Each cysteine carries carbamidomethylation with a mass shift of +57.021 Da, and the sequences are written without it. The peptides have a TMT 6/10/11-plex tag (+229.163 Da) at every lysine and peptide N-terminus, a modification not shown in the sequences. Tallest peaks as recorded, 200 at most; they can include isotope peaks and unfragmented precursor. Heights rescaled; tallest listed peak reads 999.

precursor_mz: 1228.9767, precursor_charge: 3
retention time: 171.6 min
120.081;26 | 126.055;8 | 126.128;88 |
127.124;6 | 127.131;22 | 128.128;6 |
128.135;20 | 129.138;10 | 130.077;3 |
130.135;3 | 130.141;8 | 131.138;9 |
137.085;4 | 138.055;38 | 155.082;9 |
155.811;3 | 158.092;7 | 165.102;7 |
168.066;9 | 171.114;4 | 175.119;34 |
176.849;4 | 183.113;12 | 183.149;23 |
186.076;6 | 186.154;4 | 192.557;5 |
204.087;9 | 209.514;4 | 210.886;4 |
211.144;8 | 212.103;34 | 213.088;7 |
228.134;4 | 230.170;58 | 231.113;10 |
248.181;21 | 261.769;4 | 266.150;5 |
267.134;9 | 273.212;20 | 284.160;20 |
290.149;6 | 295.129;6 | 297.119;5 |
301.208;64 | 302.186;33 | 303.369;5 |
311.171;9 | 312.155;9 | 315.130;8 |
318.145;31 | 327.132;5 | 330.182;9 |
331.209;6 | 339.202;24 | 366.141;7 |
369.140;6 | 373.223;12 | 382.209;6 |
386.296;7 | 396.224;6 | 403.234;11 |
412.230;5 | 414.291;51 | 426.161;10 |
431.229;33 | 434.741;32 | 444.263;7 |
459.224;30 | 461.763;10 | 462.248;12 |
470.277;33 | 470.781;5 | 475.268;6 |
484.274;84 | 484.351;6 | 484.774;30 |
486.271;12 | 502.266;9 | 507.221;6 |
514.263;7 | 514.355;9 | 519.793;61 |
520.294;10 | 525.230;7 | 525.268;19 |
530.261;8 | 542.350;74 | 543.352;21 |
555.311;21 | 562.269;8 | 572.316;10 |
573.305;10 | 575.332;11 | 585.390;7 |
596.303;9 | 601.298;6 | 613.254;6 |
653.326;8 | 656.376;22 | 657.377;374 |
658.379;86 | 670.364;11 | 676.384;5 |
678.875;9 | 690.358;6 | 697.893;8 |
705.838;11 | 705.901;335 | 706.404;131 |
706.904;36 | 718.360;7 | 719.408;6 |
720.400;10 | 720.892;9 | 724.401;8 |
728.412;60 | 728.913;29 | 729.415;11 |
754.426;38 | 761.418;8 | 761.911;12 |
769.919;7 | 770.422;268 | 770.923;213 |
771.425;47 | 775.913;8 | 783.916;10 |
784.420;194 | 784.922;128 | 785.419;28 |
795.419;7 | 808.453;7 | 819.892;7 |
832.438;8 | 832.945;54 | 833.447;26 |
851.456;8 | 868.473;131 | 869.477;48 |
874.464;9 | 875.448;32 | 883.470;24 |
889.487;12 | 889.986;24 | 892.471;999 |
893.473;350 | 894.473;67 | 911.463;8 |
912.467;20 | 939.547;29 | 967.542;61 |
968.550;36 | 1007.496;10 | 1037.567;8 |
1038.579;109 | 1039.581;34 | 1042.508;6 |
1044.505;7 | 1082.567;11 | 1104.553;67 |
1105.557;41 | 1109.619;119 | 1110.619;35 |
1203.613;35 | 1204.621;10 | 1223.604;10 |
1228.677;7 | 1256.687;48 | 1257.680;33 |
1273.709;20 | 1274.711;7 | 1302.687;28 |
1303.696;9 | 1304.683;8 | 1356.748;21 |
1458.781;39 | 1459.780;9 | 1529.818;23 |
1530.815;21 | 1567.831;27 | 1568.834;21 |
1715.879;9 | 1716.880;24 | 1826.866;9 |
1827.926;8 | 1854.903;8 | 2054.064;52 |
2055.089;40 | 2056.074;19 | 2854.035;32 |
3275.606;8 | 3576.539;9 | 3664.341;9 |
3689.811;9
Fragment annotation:
175.119 → y1
331.209 → y3
462.248 → y4
575.332 → y5
795.419 → y7
892.471 → y8
1007.496 → y9
1104.553 → y10
1203.613 → y11
1302.687 → y12
1458.781 → y14
1529.818 → y15
1715.879 → y17
2054.064 → y20
301.208 → b1
414.291 → b2
542.350 → b3
657.377 → b4
754.426 → b5
868.473 → b6
967.542 → b7
1038.579 → b8
1109.619 → b9
1256.687 → b10
158.092 → y1-NH3
875.448 → y8-NH3
720.892 → y14-H2O^2
1567.831 → b13-CH4SO
273.212 → a1
386.296 → a2
514.355 → a3
939.547 → a7
155.082 → int(PG)
171.114 → int(VA)
183.149 → int(PI-CO)
211.144 → int(PI)
212.103 → int(PN)
213.088 → int(DP)
228.134 → int(AGV)
290.149 → int(AAF)
297.119 → int(QGE-H2O)
311.171 → int(PNV)
312.155 → int(VPD)
315.130 → int(QGE)
318.145 → int(PGY)
327.132 → int(DPN)
339.202 → int(PIQ)
382.209 → int(PNVA)
396.224 → int(PIQG)
431.229 → int(PGYL)
525.268 → int(PIQGE)
562.269 → int(PGYLM)
596.303 → int(PIQGEA)
120.081 → immonium F
230.170 → tag ion
126.128 → tag reporter
127.124 → tag reporter
127.131 → tag reporter
128.128 → tag reporter
128.135 → tag reporter
129.138 → tag reporter
130.135 → tag reporter
130.141 → tag reporter
131.138 → tag reporter
543.352 → b3 iso1
658.379 → b4 iso1
869.477 → b6 iso1
893.473 → y8 iso1
894.473 → y8 iso2
968.550 → b7 iso1
1039.581 → b8 iso1
1105.557 → y10 iso1
1110.619 → b9 iso1
1204.621 → y11 iso1
1257.680 → b10 iso1
1303.696 → y12 iso1
1459.780 → y14 iso1
1530.815 → y15 iso1
1568.834 → b13-CH4SO iso1
Likeliest peptide: ALQDPNVAAFM(+15.99)VEPIQGEAGVVVPDPGYLMGVR 90%
Modified residues: oxidation on M11
Precursor mass error: +5.1 ppm
Matched intensity: 58%
Bond coverage: 24 of 32
Source protein: Ornithine aminotransferase, mitochondrial (OAT, P04181)
Species: Homo sapiens

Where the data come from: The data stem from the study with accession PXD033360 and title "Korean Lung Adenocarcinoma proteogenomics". Sample species: Homo sapiens. Conditions of this sample: material: lung tissue; clinical group: never-smoker lung adenocarcinoma without EGFR or ALK alteration; extract: tryptic peptides, high-pH reversed-phase fraction, global proteome; fraction: 22. Proteins were cut into peptides with trypsin. Peptides were fragmented with HCD and the spectra were recorded on Q Exactive.